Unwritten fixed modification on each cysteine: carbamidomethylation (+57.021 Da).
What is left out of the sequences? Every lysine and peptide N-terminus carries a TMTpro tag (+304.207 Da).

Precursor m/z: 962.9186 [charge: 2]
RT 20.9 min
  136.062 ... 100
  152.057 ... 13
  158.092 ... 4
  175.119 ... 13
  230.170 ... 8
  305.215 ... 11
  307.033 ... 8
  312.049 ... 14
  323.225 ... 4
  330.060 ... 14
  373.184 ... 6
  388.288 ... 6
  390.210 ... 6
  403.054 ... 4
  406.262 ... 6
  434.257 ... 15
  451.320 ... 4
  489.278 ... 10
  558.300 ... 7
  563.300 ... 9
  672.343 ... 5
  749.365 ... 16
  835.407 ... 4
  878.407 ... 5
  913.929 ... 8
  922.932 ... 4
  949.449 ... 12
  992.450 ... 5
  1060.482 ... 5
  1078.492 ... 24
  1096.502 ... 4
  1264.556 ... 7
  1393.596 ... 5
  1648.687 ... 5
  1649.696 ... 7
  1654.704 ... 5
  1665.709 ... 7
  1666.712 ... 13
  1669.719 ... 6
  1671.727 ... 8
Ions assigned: 175.119 -> y1; 390.210 -> y3; 489.278 -> y4; 434.257 -> b1; 563.300 -> b2; 749.365 -> b4; 878.407 -> b5; 992.450 -> b6; 158.092 -> y1-17; 373.184 -> y3-17; 558.300 -> y5-98; 672.343 -> y6-98; 835.407 -> y7-98; 949.449 -> y8-98; 1078.492 -> y9-98; 1264.556 -> y11-98; 1393.596 -> y12-98; 406.262 -> a1; 913.929 -> parent-98^2; 305.215 -> cleaved tag
Likeliest peptide: EEADENYNS[Phospho]VNTR (prob. 0.99)
Theoretical neutral mass: 1923.8172 Da | Precursor mass error: +2.8 ppm | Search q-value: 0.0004 | Protein: Syntaxin-4 (Stx4, P70452) | Location: 109-121 | Order taken from the database: A3-D4, Y7-S9, N11-T12

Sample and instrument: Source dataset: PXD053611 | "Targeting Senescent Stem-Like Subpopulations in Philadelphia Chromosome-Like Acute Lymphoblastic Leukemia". The analysed material came from Mus musculus. Peptides were generated by digestion with trypsin. Acquired on Q Exactive HF with HCD.